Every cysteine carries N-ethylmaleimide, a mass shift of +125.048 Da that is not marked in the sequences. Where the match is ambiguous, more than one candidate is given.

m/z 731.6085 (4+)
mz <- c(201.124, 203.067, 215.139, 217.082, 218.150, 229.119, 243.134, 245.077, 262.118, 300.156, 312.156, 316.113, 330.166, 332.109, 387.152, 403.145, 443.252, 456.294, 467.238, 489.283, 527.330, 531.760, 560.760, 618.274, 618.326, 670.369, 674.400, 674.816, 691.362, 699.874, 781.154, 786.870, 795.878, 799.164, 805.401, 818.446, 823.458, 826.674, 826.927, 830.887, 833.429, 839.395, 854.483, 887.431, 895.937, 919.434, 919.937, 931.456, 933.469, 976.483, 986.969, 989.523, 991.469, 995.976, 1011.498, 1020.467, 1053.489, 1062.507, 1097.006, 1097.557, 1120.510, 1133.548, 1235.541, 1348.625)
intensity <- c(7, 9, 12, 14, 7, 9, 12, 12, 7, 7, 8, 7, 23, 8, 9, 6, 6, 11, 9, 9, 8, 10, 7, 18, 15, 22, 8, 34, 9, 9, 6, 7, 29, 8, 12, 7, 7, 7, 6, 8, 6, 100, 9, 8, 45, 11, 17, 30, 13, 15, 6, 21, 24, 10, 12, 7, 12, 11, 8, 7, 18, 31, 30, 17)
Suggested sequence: FNKVEISDEALSELLDEGENSEEKAK, probability 99%
Monoisotopic mass: 2922.3982 Da | Intensity explained: 76% | Bonds covered: 18 of 25 | Taxon: Drosophila melanogaster | Order not fixed by the main ion series: F1-N2, K3-V4, E13-L14, S21-K24, A25-K26
Explained peaks:
- 218.150: y2
- 691.362: y6
- 805.401: y7
- 312.156: y8+++
- 991.469: y9
- 1120.510: y10
- 560.760: y10++
- 1235.541: y11
- 618.274: y11++
- 1348.625: y12
- 674.816: y12++
- 795.878: y14++
- 839.395: y15++
- 895.937: y16++
- 931.456: y17++
- 995.976: y18++
- 1053.489: y19++
- 1097.006: y20++
- 262.118: b2
- 489.283: b4
- 618.326: b5
- 818.446: b7
- 933.469: b8
- 467.238: b8++
- 1062.507: b9
- 531.760: b9++
- 1133.548: b10
- 201.124: y2-NH3
- 786.870: y14-H2O++
- 830.887: y15-NH3++
- 887.431: y16-NH3++
- 986.969: b18-NH3++
- 203.067: internal-SD
- 215.139: internal-EI-CO
- 217.082: internal-SE
- 229.119: internal-VE
- 243.134: internal-EI
- 245.077: internal-DE
- 316.113: internal-DEA
- 330.166: internal-EIS
- 332.109: internal-SDE
- 403.145: internal-SDEA
- 443.252: internal-LSEL

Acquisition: The specimen is from Drosophila melanogaster. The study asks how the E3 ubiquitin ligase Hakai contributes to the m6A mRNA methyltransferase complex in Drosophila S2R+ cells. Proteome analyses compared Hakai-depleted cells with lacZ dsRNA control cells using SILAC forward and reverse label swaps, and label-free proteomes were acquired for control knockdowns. The sample: strain: S2R+; material: cells; genotype: control knockdown (lacZ dsRNA). The digesting enzyme was trypsin. Acquisition details: instrument Q Exactive Plus, fragmentation HCD.